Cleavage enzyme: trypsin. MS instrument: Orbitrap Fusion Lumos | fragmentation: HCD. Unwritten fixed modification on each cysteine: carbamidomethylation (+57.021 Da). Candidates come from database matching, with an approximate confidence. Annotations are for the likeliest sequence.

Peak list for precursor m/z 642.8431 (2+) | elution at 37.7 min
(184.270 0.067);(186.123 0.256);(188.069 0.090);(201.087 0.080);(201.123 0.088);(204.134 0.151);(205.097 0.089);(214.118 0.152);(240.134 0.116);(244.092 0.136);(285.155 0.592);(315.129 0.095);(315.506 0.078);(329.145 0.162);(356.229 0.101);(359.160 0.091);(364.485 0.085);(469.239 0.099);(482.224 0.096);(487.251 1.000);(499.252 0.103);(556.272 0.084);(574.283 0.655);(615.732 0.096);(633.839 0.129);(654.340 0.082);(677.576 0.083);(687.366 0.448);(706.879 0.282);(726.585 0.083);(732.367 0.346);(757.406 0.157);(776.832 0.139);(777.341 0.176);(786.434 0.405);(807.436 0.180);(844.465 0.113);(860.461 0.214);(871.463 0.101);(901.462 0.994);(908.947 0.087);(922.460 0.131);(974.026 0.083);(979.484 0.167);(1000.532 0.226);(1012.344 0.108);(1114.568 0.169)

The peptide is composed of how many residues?
Number of residues: 13.

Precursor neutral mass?
1283.672 Da. Working: subtract the proton mass 1.00728 from the m/z, then multiply by 2.

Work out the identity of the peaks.
186.123 is y(2)-H2O, 201.123 is internal LS, 204.134 is y(2), 214.118 is internal NV, 285.155 is b(3), 329.145 is internal NVD, 469.239 is y(5)-H2O, 482.224 is b(5)-NH3, 487.251 is y(5), 499.252 is b(5), 556.272 is y(6)-H2O, 574.283 is y(6), 633.839 is precursor-H2O 2+, 687.366 is y(7), 786.434 is y(8), 901.462 is y(9), 1000.532 is y(10), 1114.568 is y(11)

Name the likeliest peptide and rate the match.
GLNVDVLSPGEGK
ID confidence: high
Close rivals: nothing close
Likely co-fragmented peptide: GGEAVTPIDNIKPEFPSR [z=3] - 244.092 is b(3), 315.129 is b(4), 732.367 is y(6), 860.461 is y(7)